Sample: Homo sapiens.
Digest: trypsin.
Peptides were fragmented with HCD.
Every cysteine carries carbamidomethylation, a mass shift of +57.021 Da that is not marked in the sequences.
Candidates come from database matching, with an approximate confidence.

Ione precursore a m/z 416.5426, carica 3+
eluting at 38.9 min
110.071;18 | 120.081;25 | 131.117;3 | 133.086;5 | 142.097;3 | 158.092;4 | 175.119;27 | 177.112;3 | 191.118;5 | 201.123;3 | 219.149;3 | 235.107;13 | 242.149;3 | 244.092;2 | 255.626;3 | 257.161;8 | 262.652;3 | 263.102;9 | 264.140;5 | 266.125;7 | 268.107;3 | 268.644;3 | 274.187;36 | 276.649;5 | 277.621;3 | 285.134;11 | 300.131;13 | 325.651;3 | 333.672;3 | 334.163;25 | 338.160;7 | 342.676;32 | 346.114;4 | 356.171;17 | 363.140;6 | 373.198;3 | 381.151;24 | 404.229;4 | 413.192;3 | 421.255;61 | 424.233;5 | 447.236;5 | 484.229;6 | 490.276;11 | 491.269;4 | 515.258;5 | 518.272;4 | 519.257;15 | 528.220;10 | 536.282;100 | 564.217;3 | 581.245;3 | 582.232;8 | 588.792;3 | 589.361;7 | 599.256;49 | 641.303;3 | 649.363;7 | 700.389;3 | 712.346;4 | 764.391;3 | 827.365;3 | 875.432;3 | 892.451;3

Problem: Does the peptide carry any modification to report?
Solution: Yes; deamidation on N7.

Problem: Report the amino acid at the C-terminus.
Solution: R, that is, arginine.

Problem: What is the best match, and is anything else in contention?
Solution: AFHQDLN(deam)FVR (prob. 0.99)

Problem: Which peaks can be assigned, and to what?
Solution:
110.07: immonium H
120.08: immonium F
158.09: y1-NH3
175.12: y1
191.12: a2
235.11: internal-N(deam)F-CO
244.09: internal-QD
257.16: y2-NH3
263.10: internal-N(deam)F
266.13: internal-HQ
268.64: y4++
274.19: y2
285.13: internal-FH
300.13: b5++
338.16: b3-H2O
356.17: b3
381.15: internal-HQD
404.23: y3-NH3
413.19: internal-FHQ
421.26: y3
484.23: b4
515.26: y8++
518.27: y4-H2O
519.26: y4-NH3
528.22: internal-FHQD
536.28: y4
581.25: b5-H2O
582.23: b5-NH3
588.79: y9++
599.26: b5
649.36: y5
712.35: b6
764.39: y6
827.37: b7
892.45: y7